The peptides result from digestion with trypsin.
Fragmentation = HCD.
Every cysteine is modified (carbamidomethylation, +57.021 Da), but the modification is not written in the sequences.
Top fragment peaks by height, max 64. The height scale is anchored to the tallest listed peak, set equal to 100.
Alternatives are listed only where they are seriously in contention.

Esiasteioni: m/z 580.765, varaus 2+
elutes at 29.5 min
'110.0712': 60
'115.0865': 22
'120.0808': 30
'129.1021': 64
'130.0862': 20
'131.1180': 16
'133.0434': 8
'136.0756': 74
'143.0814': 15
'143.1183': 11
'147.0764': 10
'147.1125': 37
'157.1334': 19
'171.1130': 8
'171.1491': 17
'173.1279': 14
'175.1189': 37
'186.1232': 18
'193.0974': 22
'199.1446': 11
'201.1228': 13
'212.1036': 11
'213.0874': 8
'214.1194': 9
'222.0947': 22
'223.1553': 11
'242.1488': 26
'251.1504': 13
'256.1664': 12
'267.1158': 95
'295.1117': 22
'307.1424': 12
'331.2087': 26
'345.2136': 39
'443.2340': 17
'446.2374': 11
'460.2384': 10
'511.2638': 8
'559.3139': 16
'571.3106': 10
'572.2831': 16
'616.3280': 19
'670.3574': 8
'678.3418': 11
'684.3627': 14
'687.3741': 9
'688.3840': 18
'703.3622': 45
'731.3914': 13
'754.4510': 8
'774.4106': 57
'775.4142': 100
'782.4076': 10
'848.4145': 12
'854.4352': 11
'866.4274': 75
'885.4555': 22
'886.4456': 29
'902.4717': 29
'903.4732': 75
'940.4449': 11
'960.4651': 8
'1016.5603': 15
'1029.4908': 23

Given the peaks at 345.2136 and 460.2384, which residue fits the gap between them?
With a residue mass of 115.0269, aspartate (D) matches the gap of 115.0248.

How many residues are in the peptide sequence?
It has 10 residues.

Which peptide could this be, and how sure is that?
1) MYYSGVDPTK (99%)

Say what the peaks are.
y1-H2O+ 129.1021 | y1-NH3+ 130.0862 | immonium Y 136.0756 | y1+ 147.1125 | a2+ 267.1158 | b2+ 295.1117 | y3+ 345.2136 | y4+ 460.2384 | y5+ 559.3139 | y6+ 616.3280 | y7+ 703.3622 | y8-H2O+ 848.4145 | y8+ 866.4274 | y9+ 1029.4908

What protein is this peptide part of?
Ceruloplasmin (Cp, Q61147, Mus musculus), residues 533 to 542.

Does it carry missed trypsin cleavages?
There are none.

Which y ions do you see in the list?
y1, y3, y4, y5, y6, y7, y8 and y9.

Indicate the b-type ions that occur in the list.
b2.